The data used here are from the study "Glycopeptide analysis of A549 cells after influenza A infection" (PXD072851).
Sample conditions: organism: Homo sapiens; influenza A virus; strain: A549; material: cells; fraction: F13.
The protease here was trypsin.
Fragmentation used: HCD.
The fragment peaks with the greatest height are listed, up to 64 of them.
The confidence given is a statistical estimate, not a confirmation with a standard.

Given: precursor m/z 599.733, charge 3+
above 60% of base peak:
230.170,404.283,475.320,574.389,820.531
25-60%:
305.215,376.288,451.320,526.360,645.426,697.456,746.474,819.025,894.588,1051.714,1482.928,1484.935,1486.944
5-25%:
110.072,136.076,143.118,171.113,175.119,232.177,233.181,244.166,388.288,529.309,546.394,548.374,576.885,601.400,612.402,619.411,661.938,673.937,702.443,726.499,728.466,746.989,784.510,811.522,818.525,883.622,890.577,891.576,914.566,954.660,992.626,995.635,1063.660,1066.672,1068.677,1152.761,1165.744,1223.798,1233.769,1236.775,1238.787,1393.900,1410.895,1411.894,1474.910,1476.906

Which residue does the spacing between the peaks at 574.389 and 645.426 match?
The two peaks differ by 71.037; this matches alanine (A), residue mass 71.037.

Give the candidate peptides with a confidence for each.
(tmtpro)-VAVATPAK(tmtpro)K(tmtpro)
Confidence: 0.99
Lower-ranked matches: none found

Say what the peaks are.
mz,ion
451.320,y(1)
883.622,y(2)
954.660,y(3)
1051.714,y(4)
526.360,y(4)^2+
1152.761,y(5)
576.885,y(5)^2+
1223.798,y(6)
612.402,y(6)^2+
661.938,y(7)^2+
1393.900,y(8)
697.456,y(8)^2+
404.283,b(1)
475.320,b(2)
574.389,b(3)
645.426,b(4)
746.474,b(5)
914.566,b(7)
673.937,b(8)^2+
728.466,b(5)-H2O
376.288,a(1)
546.394,a(3)
143.118,int(AV-CO)
171.113,int(AV)
601.400,int(PAK(tmtpro))
702.443,int(TPAK(tmtpro))
305.215,whole tag

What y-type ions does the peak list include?
y1, y2, y3, y4, y5, y6, y7 and y8.

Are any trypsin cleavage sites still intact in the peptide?
1: after K8.

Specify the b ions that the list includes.
b1, b2, b3, b4, b5, b7 and b8.

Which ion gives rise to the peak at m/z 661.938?
m/z 661.938 is identified as y(7)^2+, representing the last 7 residues (VATPAKK), charge 2+.